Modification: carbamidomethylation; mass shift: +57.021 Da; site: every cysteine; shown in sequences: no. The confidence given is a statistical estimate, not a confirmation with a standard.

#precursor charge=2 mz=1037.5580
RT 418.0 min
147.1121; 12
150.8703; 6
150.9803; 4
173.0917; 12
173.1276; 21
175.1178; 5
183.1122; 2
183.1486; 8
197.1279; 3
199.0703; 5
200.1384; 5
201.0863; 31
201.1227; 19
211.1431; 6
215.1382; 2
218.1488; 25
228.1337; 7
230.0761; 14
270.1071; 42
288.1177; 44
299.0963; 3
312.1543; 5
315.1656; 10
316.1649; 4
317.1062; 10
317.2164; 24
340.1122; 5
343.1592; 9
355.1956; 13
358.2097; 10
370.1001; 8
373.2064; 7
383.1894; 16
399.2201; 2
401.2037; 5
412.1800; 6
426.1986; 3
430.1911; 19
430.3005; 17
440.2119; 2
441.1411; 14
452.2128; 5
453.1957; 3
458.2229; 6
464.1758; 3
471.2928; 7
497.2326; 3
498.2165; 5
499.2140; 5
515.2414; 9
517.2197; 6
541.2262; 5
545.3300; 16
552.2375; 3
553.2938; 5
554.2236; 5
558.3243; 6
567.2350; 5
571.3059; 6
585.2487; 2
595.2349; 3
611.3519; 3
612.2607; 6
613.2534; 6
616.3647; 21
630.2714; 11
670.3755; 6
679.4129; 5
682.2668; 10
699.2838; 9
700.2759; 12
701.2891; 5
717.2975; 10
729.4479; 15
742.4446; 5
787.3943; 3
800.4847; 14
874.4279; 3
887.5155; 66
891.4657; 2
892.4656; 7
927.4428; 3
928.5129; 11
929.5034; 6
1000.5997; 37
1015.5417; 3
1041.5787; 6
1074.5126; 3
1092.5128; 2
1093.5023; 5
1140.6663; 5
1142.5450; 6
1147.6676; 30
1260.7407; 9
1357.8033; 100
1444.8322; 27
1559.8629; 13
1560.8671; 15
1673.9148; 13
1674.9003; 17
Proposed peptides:
- AESLNDSPLFISALADIVAK - 0.99
Mods: none | Chemical formula: C93H152N22O31 | Precursor mass error: +1.0 ppm | Matched intensity: 74% | Bond coverage: 18 of 19 | Observed mass: 2073.101 Da
Ions assigned: y13 (1357.80) | y9 (887.52) | b3 (288.12) | b3-H2O (270.11) | y10 (1000.60) | b2 (201.09) | y11 (1147.67) | y14 (1444.83) | y2 (218.15) | y3 (317.22) | y6 (616.36) | int. SLND (430.19) | y2-NH3 (201.12) | y4 (430.30) | b4-H2O (383.19) | y5 (545.33) | y15 M+1 (1560.87) | y7 (729.45) | y8 (800.48) | int. ND (230.08) | y16 (1673.91) | y15 (1559.86) | y1 (147.11) | a2 (173.09) | b7-NH3 (700.28) | y18-H2O++ (928.51) | b6 (630.27) | b7 (717.30) | int. NDS (317.11) | int. PLF (358.21) | int. SLN (315.17) | int. LND (343.16) | y12 (1260.74) | b5 (515.24) | int. PL-CO (183.15) | a4 (373.21) | int. LN (228.13) | int. PLFI (471.29) | int. PL (211.14) | int. PLFIS (558.32) | b6-H2O (612.26) | y2-H2O (200.14) | b5-NH3 (498.22) | b4 (401.20) | int. NDS-H2O (299.10) | b5-H2O (497.23) | b9 (927.44) | b10 (1074.51) | int. ADIV (399.22)

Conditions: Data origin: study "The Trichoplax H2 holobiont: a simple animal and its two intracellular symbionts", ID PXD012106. Taxonomy: Trichoplax sp. H2. Experimental condition: material: whole animals. The digestion used trypsin. Fragmentation by HCD; spectra measured on Q Exactive.